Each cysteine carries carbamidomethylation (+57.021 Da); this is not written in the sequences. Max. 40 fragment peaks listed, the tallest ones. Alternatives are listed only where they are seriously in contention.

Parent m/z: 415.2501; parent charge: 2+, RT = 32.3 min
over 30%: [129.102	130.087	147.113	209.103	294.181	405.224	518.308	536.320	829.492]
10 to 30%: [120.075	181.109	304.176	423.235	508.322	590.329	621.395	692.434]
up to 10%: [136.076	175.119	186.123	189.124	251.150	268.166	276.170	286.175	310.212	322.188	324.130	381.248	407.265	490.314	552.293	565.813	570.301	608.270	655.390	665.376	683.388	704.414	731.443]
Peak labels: 147.113 -> y1 +K | 294.181 -> y2 +F | 407.265 -> y3 +L | 621.395 -> y5 +LT | 692.434 -> y6 +A | 209.103 -> b2 +HA | 322.188 -> b3 +L | 423.235 -> b4 +T | 536.320 -> b5 +L | 683.388 -> b6 +F | 129.102 -> y1-H2O | 130.087 -> y1-NH3 | 276.170 -> y2-H2O | 304.176 -> b3-H2O | 405.224 -> b4-H2O | 518.308 -> b5-H2O | 665.376 -> b6-H2O | 181.109 -> a2 | 508.322 -> a5 | 655.390 -> a6 | 829.492 -> precursor | 268.166 -> internal ALT-H2O | 286.175 -> internal ALT
Candidate: HALTLFK - 0.99
Mods: none
Theoretical neutral mass: 828.4858 Da
Precursor error: -0.2 ppm
Share of listed intensity explained: 85%
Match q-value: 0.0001
Protein match: Cytoadherence linked asexual protein 9 (PF3D7_0935800, Q8I2G2)
Organism: Plasmodium falciparum
Measured neutral mass: 828.486 Da

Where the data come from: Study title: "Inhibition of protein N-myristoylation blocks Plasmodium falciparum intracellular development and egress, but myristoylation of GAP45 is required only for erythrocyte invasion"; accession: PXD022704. Sample origin: Plasmodium falciparum 3D7. Sample conditions: strain: 3D7; material: schizont-stage parasites (saponin-lysed infected erythrocytes); treatment: vehicle (DMSO); time: 11 hours labelling, 34 to 45 hours post-invasion; medium: RPMI 1640 with Albumax II; extract: YnMyr-labelled proteins, neutravidin enriched. Peptides were generated by digestion with trypsin. The data come from Q Exactive.